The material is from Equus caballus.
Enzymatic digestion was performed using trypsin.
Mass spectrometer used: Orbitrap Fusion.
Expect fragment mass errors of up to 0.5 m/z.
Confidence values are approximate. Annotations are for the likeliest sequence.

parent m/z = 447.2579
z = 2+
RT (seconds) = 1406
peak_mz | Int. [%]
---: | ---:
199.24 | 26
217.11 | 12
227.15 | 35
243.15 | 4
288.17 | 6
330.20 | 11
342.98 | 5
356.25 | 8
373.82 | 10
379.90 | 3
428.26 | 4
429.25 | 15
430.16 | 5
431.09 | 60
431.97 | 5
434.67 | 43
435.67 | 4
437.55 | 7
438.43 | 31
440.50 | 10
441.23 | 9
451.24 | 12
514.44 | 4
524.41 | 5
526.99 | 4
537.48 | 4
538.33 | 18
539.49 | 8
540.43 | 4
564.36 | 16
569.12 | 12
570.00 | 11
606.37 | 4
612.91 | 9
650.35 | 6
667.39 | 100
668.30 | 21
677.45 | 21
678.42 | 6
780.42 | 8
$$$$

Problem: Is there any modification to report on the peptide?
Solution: The answer is no.

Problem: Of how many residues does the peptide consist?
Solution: 7 residues in total.

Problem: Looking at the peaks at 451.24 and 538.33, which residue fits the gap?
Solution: The residue mass of serine (S) is 87.03, which matches the gap of 87.09.

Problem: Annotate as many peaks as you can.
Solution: {"288.17": "y2+", "451.24": "y3+", "538.33": "y4+", "667.39": "y5+", "780.42": "y6+", "227.15": "b2+", "356.25": "b3+", "606.37": "b5+", "650.35": "y5-NH3+", "199.24": "a2+", "438.43": "p-H2O++", "539.49": "y4+ isotope", "668.30": "y5+ isotope"}

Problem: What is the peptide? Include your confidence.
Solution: ILESYLR
Confidence: 99%

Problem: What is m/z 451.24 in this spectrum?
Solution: The m/z 451.24 peak is y3+, meaning the last 3 residues (YLR), charge 1+.